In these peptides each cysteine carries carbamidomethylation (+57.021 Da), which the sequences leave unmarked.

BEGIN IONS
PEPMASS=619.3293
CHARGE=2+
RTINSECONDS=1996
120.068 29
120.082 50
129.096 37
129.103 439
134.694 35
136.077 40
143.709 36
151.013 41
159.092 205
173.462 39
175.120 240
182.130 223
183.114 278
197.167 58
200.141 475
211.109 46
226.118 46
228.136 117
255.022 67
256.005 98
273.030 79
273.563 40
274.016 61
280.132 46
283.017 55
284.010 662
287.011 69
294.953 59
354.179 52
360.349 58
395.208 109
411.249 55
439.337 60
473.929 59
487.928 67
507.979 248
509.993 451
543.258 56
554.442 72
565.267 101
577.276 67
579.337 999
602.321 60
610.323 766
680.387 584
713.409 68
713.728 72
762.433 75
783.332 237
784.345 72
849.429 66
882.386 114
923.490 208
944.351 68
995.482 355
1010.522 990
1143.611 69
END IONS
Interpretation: QVSGWTPAHVR
Posterior probability: 0.99
Theoretical neutral mass: 1236.6364 Da | Precursor error: +6.2 ppm | Matched intensity: 48% | Precursor neutral mass: 1236.644 Da
Peak annotations: y1 (175.120) | y3 (411.249) | y5 (579.337) | y6 (680.387) | y8 (923.490) | y9 (1010.522) | b2 (228.136) | b2-NH3 (211.109) | b4-H2O (354.179) | a2 (200.141) | p-H2O²⁺ (610.323) | imm. W (159.092)

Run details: Biological source: Homo sapiens. Fragmentation | HCD.